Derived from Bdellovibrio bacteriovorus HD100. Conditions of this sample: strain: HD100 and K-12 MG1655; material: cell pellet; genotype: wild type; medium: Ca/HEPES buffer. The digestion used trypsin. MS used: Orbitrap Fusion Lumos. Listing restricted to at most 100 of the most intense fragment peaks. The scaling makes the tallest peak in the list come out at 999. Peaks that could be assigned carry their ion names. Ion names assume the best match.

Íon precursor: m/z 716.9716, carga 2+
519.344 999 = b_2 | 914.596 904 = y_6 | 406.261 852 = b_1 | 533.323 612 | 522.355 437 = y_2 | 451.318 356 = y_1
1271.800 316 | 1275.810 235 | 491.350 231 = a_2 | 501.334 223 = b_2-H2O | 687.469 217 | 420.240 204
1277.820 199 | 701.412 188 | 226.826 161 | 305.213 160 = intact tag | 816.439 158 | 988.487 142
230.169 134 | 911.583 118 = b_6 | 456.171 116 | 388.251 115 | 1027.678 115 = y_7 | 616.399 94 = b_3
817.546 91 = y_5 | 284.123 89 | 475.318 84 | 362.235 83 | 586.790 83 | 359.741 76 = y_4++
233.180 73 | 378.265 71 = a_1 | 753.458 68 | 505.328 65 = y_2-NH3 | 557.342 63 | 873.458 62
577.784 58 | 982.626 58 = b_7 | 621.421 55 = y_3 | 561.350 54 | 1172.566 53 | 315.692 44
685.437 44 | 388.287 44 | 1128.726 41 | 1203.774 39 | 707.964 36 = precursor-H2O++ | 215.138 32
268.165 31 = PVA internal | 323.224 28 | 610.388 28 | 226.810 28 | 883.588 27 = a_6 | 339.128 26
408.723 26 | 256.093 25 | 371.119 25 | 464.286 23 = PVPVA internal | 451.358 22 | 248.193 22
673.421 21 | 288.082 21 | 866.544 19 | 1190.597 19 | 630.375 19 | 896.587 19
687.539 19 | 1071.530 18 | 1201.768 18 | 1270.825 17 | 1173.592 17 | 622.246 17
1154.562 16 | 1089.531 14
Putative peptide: [TMTpro]-TIPVPVAK[TMTpro] - secure
PTMs: a TMTpro tag on the N-terminus and a TMTpro tag on K8; Chemical formula: C55[13C]14H119N11[15N]4O16; Mass error: -1.7 ppm; From protein: FecR protein domain-containing protein (Bd3031, Q6MIW4); Location: 278-285; Species: Bdellovibrio bacteriovorus; Residues whose order the peaks leave open: none